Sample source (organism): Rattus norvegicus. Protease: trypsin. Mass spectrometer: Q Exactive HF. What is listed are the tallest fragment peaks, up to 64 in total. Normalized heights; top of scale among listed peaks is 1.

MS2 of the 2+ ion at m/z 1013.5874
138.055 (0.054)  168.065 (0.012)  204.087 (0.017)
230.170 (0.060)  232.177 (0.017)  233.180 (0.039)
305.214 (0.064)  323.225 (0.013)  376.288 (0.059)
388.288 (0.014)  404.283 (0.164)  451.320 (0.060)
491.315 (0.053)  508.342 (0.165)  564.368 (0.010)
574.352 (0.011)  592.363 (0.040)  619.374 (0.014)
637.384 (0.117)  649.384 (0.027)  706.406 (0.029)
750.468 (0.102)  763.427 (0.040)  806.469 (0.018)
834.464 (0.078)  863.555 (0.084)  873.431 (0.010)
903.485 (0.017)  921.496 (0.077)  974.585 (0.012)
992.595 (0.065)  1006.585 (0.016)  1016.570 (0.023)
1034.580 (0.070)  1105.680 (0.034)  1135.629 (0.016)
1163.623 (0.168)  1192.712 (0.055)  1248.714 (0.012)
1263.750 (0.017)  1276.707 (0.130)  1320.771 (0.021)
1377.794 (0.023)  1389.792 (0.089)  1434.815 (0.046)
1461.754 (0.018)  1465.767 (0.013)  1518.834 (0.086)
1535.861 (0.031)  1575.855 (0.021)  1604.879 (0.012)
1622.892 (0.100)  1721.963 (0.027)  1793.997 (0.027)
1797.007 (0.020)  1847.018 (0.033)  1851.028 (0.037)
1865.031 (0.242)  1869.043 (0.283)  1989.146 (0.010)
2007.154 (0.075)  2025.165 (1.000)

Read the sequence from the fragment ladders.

The neutral mass is 2025.160 Da for the 2+ precursor at m/z 1013.5874.

The y series goes from the C-terminus, and its starting value is water plus a proton (19.018):
y1 451.320: +432.302 = K(+304.21)
y2 508.342: +57.022 = G
y3 637.384: +129.042 = E
y4 750.468: +113.084 = L/I
y5 863.555: +113.087 = L/I
y6 992.595: +129.040 = E
y7 1105.680: +113.085 = L/I
y8 1192.712: +87.032 = S
y9 1263.750: +71.038 = A
y10 1320.771: +57.021 = G
y11 1377.794: +57.023 = G
y12 1434.815: +57.021 = G
y13 1535.861: +101.046 = T
y14 1622.892: +87.031 = S
Beyond the last y ion, up to the whole peptide (MH+): 403.28 = V with the terminal +304.21

b series | from N-terminus | start H+ (1.007):
b1 404.283: +403.276 = V with the terminal +304.21
b2 491.315: +87.032 = S
b3 592.363: +101.048 = T
b4 649.384: +57.021 = G
b5 706.406: +57.022 = G
b6 763.427: +57.021 = G
b7 834.464: +71.037 = A
b8 921.496: +87.032 = S
b9 1034.580: +113.084 = L/I
b10 1163.623: +129.043 = E
b11 1276.707: +113.084 = L/I
b12 1389.792: +113.085 = L/I
b13 1518.834: +129.042 = E
b14 1575.855: +57.021 = G
The last b ion falls 432.30 short of MH+ minus water, which corresponds to K(+304.21)

It matches (+304.21)-VSTGGGASLELLEGK(+304.21), which is 2025.160 Da by calculation. Caveat: nothing in these steps tells L from I.

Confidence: confident
Peak assignments:
451.320 y1
508.342 y2
637.384 y3
750.468 y4
863.555 y5
992.595 y6
1105.680 y7
1192.712 y8
1263.750 y9
1320.771 y10
1377.794 y11
1434.815 y12
1535.861 y13
1622.892 y14
404.283 b1
491.315 b2
592.363 b3
649.384 b4
706.406 b5
763.427 b6
834.464 b7
921.496 b8
1034.580 b9
1163.623 b10
1276.707 b11
1389.792 b12
1518.834 b13
1575.855 b14
619.374 y3-H2O
974.585 y6-H2O
1604.879 y14-H2O
574.352 b3-H2O
903.485 b8-H2O
1016.570 b9-H2O
376.288 a1
564.368 a3
806.469 a7
1006.585 a9
1135.629 a10
1248.714 a11
305.214 whole tag